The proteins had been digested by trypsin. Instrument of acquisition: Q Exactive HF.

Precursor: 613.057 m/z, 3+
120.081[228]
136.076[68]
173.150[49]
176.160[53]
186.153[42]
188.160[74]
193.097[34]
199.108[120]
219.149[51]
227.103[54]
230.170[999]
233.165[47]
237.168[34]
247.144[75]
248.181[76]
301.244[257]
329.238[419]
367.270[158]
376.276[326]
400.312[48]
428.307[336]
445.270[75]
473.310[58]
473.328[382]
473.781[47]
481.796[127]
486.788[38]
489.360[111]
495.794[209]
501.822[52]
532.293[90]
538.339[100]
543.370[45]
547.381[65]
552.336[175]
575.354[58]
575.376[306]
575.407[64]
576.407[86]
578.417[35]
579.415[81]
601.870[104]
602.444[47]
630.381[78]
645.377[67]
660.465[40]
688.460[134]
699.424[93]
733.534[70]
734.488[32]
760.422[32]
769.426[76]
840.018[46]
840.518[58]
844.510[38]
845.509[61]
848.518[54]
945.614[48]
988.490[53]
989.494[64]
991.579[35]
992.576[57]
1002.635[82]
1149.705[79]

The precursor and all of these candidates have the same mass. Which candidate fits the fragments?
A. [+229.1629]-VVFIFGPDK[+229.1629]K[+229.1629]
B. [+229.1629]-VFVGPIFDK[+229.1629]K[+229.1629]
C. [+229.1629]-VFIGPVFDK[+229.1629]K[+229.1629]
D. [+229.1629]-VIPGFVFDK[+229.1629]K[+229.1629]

A

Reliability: near certain
Fragment matches: whole tag 230.17, b1 329.24, b2 428.31, y1 376.28, b3 575.38, a1 301.24, imm. F 120.08, y2^2 367.27, b4 688.46, y5 1002.64, y6 1149.71, y2 733.53, a3 547.38, y6^2 575.35, y4^2 473.31, y5^2 501.82, y4 945.61, a2 400.31, a4 660.47